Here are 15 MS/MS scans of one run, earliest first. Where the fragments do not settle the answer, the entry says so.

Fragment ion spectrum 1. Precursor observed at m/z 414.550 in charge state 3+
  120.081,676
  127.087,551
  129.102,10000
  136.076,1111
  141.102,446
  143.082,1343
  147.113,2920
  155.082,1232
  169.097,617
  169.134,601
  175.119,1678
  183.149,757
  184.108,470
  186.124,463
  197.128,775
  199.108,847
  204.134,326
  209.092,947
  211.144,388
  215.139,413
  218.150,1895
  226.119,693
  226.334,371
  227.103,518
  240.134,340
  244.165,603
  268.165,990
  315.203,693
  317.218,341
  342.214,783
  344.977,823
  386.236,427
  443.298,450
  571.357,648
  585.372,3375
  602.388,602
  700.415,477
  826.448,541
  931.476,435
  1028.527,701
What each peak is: b3-H2O(2+) (127.087), y1-H2O (129.102), y1 (147.113), y2 (218.150), y3 (315.203), b4 (342.214)
Leading candidate: KAAAPEEETPAK (prob. 0.90)

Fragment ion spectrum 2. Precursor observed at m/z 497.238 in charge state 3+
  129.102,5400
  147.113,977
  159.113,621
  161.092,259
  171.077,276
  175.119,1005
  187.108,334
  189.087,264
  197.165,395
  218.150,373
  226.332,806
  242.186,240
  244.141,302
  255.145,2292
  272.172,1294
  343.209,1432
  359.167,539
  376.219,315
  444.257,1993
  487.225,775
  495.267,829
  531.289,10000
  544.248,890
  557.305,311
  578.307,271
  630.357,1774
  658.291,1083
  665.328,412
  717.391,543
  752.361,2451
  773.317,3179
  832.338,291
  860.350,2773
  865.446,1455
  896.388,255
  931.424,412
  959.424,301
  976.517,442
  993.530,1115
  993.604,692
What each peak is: int SV-CO (159.113), int ST-CO (161.092), int ST-H2O (171.077), y1 (175.119), int SV (187.108), int ST (189.087), b2 (244.141), y2-NH3 (255.145), y2 (272.172), y3 (343.209), b3 (359.167), y4 (444.257), b4 (487.225), y5 (531.289), b5 (544.248), y6 (630.357), b6 (658.291), y7 (717.391), b7 (773.317), b8 (860.350), a9 (931.424), b9 (959.424)
Leading candidate: SRDQGNDSVSTAPR (prob. 0.99)
Likely co-fragmented peptide: KLSSAMSAAK (2+, m/z 497.27): y1 (147.113), y2 (218.150), b2 (242.186), y4 (376.219), y7 (665.328), y8 (752.361), y9 (865.446)

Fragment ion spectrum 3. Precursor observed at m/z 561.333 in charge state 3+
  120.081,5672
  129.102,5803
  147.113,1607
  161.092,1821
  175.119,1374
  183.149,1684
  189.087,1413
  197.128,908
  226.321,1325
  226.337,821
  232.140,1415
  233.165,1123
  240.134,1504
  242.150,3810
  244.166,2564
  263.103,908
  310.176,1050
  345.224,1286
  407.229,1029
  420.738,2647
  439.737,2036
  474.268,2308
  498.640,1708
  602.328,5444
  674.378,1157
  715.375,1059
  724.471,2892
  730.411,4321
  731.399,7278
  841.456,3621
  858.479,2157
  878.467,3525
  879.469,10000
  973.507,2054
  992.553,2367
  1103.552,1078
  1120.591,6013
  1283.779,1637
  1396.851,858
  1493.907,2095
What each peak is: y1-H2O (129.102), y1 (147.113), a2 (161.092), b2 (189.087), y2 (244.166), y14(3+) (498.640), y7 (724.471), y12 (1283.779), y13 (1396.851), y14 (1493.907)
Leading candidate: STPLSDTKKPAALKPK (prob. 0.90)
Likely co-fragmented peptide: FDQKQELGR (2+, m/z 560.79): y1 (175.119), y2 (232.140), b2 (263.103), y3 (345.224), y4 (474.268), y5 (602.328), y7 (858.479), y8 (973.507)

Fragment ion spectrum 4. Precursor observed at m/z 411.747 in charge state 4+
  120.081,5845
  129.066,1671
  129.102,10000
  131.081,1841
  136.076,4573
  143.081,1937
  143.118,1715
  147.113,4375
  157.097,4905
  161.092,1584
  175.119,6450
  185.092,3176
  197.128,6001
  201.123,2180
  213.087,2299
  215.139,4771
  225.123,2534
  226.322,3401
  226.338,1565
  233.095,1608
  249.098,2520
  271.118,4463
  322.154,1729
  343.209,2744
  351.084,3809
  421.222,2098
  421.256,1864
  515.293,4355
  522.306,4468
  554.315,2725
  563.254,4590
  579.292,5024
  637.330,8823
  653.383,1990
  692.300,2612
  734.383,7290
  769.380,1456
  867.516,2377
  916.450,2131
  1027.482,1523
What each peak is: y1-H2O (129.102), y1 (147.113), y4 (554.315), y5 (653.383), y7 (867.516)
Leading candidate: KLHAVVETLVNHRK (prob. 0.90)
Likely co-fragmented peptide: SPDTFVR (2+, m/z 411.21): y1 (175.119), b2 (185.092), y3 (421.256), y4 (522.306), y5 (637.330), y6 (734.383)

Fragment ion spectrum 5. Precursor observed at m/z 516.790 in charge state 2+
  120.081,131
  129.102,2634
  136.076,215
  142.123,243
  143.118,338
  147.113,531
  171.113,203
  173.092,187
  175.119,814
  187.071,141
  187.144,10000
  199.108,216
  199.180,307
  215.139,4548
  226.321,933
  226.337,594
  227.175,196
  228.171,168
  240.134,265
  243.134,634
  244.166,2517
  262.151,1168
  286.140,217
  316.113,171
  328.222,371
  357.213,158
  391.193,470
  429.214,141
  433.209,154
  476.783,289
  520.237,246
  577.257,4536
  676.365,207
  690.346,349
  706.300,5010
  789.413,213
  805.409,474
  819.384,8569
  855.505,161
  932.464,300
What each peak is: immonium F (120.081), y1-H2O (129.102), y1 (147.113), b2 (228.171), y2 (244.166), b3 (357.213), y6 (676.365), b7 (789.413), y7 (805.409)
Leading candidate: VKEFGIDPK (prob. 0.90)
Likely co-fragmented peptide: TLLEGEESR (2+, m/z 517.26): y1 (175.119), b2 (215.139), y2 (262.151), b3 (328.222), y3 (391.193), y4 (520.237), y5 (577.257), y6 (706.300), y7 (819.384), y8 (932.464)

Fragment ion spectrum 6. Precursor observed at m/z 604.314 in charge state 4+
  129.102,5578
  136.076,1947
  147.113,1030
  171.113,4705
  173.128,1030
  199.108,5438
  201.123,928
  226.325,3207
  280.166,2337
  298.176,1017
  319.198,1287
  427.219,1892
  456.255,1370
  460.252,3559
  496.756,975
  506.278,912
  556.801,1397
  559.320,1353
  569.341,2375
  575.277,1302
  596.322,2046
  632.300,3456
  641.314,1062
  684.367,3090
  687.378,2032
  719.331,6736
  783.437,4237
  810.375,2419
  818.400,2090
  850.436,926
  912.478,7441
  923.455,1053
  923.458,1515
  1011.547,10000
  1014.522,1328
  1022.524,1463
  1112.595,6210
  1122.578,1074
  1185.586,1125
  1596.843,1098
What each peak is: immonium Y (136.076), y4 (460.252), y5 (575.277), y6 (632.300), y7 (719.331), b8 (810.375), y8 (818.400), b9 (923.458), y10 (1014.522), b10 (1022.524), b11 (1185.586), b15 (1596.843)
Leading candidate: AKTDHGAEIVYKSPVVSGDTSPR (prob. 0.90)

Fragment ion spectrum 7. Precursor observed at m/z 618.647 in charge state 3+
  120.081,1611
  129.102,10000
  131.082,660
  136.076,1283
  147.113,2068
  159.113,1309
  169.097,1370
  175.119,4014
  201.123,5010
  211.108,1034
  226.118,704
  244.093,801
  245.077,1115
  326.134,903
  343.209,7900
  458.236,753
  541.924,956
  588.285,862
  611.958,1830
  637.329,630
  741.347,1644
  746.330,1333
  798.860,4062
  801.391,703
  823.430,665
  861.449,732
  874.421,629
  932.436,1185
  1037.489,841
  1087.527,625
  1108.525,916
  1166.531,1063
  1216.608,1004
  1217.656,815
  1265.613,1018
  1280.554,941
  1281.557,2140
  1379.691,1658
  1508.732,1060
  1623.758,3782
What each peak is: a2 (159.113), b2-H2O (169.097), y1 (175.119), y5 (588.285), y7 (801.391), b7 (823.430), y8 (932.436)
Leading candidate: SVKEIEHVMNVGNQNR (prob. 0.90)

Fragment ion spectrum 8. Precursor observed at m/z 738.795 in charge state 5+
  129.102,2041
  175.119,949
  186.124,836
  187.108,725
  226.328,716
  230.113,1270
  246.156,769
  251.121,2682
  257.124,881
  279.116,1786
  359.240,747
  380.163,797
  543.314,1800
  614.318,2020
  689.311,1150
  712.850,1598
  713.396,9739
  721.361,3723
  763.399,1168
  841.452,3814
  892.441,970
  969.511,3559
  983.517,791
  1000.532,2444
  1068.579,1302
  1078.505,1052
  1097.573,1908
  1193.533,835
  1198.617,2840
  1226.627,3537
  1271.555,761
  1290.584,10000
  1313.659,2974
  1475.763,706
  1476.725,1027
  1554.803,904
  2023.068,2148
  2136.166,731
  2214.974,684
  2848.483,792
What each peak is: y1 (175.119), b2 (186.124), int SAA (230.113), y13-NH3(2+) (712.850), y13(2+) (721.361), b10-NH3 (983.517), b21(2+) (1068.579), y11 (1226.627), y12 (1313.659), y14 (1554.803), b20 (2023.068), b21 (2136.166), y27 (2848.483)
Leading candidate: GKSQQLTVSAAQKPRPSSGNLLQSPEPSYGPARPR (prob. 0.90)
Likely co-fragmented peptide: MFTQQQPQELAR (2+, m/z 738.87): y2 (246.156), b2 (279.116), y3 (359.240), b3 (380.163), y6 (713.396), y7 (841.452), y8 (969.511), y9 (1097.573), y10 (1198.617)

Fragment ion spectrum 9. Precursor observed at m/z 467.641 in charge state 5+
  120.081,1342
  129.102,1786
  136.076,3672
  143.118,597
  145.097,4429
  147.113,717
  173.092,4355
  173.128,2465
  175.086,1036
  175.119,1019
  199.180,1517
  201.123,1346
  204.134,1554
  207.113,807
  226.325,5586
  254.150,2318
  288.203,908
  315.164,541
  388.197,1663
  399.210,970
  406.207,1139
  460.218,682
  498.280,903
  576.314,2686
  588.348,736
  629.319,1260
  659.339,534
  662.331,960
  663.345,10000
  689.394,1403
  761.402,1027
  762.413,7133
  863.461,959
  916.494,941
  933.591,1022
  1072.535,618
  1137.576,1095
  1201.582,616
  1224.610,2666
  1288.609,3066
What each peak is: immonium Y (136.076), y1 (175.119), a2 (199.180), y2 (288.203), y6 (588.348), y7 (689.394), b9 (1072.535)
Leading candidate: LLYAVNTHC[Carbamidomethyl]HADHITGSGVLR (prob. 0.90)

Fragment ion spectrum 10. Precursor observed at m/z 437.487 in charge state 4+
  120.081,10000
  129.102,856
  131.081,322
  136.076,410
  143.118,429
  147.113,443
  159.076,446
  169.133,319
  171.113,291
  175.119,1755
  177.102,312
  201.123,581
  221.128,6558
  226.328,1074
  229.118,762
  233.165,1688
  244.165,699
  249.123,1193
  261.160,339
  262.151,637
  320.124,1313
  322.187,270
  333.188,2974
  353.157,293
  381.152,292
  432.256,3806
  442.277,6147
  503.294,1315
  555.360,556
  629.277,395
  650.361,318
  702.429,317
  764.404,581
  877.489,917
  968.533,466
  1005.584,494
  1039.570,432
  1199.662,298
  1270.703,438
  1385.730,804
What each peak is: immonium F (120.081), int AS-CO (131.081), int AV-CO (143.118), int AS (159.076), int AV (171.113), y1 (175.119), int LD-CO (201.123), a2 (221.128), int LD (229.118), int FL-CO (233.165), b2 (249.123), int FL (261.160), y2 (262.151), y3 (333.188), int DAGH (381.152), y4 (432.256), y5 (503.294), y6 (650.361), y7 (764.404), y8 (877.489), y9 (1005.584), y11 (1199.662), y12 (1270.703), y13 (1385.730)
Leading candidate: TFLDAGHKLNFAVASR (prob. 0.99)
Likely co-fragmented peptide: GDFIPGLR (2+, m/z 437.74): b3 (320.124), y4 (442.277), y5 (555.360), y6 (702.429)

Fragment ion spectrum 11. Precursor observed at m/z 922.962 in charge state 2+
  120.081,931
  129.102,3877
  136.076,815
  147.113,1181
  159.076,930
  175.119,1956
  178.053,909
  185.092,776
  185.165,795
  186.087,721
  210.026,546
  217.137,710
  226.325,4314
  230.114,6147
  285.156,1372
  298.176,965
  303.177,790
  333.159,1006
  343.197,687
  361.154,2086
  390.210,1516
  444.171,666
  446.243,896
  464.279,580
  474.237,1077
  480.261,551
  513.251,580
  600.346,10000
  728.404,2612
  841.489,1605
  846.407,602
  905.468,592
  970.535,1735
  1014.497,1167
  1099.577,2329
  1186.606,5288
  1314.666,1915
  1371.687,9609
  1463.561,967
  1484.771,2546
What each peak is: b2 (159.076), y1 (175.119), int GQ (186.087), b3 (230.114), int PLS (298.176), y2 (303.177), a4 (333.159), b4 (361.154), y3 (390.210), a5 (446.243), b5 (474.237), b6-H2O (513.251), y5 (600.346), y6 (728.404), y7 (841.489), y8 (970.535), y9 (1099.577), y10 (1186.606), y11 (1314.666), y12 (1371.687), y13 (1484.771)
Leading candidate: TGAMLGQSEELQPLSQR (prob. 0.99)

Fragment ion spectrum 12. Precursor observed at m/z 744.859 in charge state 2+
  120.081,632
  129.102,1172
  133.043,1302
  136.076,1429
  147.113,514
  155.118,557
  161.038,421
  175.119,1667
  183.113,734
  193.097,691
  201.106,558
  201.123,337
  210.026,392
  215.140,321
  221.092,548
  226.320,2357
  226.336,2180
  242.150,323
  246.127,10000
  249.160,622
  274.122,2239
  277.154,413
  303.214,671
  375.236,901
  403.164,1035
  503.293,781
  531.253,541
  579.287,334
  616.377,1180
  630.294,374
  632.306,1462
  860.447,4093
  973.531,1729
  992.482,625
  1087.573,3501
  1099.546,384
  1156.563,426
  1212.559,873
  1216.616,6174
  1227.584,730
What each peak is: immonium F (120.081), immonium Y (136.076), y1 (175.119), a2 (249.160), b2 (277.154), y5 (579.287), y9 (992.482), y11 (1212.559)
Leading candidate: YLGYANEVGEAFR (prob. 0.90)
Likely co-fragmented peptide: C[Carbamidomethyl]IENLDELQSLR (2+, m/z 745.37): b2 (274.122), y3 (375.236), b3 (403.164), y4 (503.293), y5 (616.377), b5 (630.294), y7 (860.447), y8 (973.531), y9 (1087.573), y10 (1216.616)

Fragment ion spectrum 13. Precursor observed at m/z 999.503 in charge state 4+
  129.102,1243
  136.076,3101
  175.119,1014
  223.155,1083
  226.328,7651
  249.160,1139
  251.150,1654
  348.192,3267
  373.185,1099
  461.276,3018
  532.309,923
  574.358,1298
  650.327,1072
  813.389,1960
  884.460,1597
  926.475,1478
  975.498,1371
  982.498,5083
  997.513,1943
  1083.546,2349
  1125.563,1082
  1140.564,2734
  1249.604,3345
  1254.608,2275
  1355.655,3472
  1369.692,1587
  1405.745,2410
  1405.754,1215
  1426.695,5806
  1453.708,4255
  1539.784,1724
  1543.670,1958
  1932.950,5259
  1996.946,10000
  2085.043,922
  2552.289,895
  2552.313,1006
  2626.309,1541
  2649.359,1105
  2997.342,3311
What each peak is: immonium Y (136.076), y1 (175.119), a2 (249.160), int ALY (348.192), int PFQ (373.185), y5 (650.327), y6 (813.389), y7 (926.475), y8 (997.513), y9 (1125.563), y11 (1369.692), y34-NH3(2+) (1932.950), b18 (2085.043), b24 (2626.309)
Leading candidate: IYSLSSNKPQRPVFSHENIQGGGEPFQALYNYTPR (prob. 0.60)

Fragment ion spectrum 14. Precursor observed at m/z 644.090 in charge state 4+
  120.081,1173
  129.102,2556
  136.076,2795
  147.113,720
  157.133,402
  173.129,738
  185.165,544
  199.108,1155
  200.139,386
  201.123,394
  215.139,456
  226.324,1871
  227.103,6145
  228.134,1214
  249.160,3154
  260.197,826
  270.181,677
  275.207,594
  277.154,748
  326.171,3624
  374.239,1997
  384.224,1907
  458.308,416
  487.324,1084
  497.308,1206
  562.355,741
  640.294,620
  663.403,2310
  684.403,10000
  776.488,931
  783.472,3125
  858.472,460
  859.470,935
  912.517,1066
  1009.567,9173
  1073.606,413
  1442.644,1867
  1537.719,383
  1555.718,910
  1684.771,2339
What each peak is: y1-H2O (129.102), immonium Y (136.076), y1 (147.113), a2 (215.139), y2 (275.207), y5 (562.355), b10(2+) (640.294), y6 (663.403), y7 (776.488), b11 (1442.644), b12-H2O (1537.719), b12 (1555.718), b13 (1684.771)
Leading candidate: EIHQDWANREYIEIITSSIKK (prob. 0.90)
Likely co-fragmented peptide: LYPEVPEILGR (2+, m/z 643.36): b2 (277.154), y4 (458.308), y6 (684.403), y7 (783.472), y8 (912.517), y9 (1009.567)

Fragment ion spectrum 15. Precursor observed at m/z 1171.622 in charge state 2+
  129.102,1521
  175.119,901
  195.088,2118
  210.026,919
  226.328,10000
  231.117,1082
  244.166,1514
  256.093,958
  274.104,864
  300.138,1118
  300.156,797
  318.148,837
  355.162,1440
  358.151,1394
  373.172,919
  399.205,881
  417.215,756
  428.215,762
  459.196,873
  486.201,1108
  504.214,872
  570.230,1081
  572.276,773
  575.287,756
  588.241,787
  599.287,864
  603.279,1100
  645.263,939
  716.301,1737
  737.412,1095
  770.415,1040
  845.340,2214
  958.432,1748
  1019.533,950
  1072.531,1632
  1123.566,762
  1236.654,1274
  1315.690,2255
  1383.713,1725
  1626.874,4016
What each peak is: y1-H2O (129.102), y2 (244.166), b3-H2O (256.093), b3 (274.104), int SVM-H2O (300.138), int SVM (318.148), b4-H2O (355.162), b4 (373.172), int SVMV (417.215), b5-H2O (486.201), b5 (504.214), a6 (575.287), b6 (603.279), y11 (1315.690), y14 (1626.874)
Leading candidate: GESVMVLPTLPEEEAKQLFPK (prob. 0.90)

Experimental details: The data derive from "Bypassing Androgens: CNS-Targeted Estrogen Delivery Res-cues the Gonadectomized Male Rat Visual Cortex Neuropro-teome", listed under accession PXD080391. In terms of species, the sample is from Rattus norvegicus. The study asks how androgen deprivation by orchiectomy changes the visual cortex proteome of male Brown Norway rats. It also tests whether brain-targeted estradiol delivery from DHED prodrug eye drops reverses these changes. The discovery comparison is intact (naive) versus orchiectomized rats, n=5 each; a second set compares orchiectomized rats given DHED or vehicle eye drops for 21 days. The sample: strain: Brown Norway; material: visual cortex. Digestion: trypsin. Data were collected on Orbitrap Exploris 480.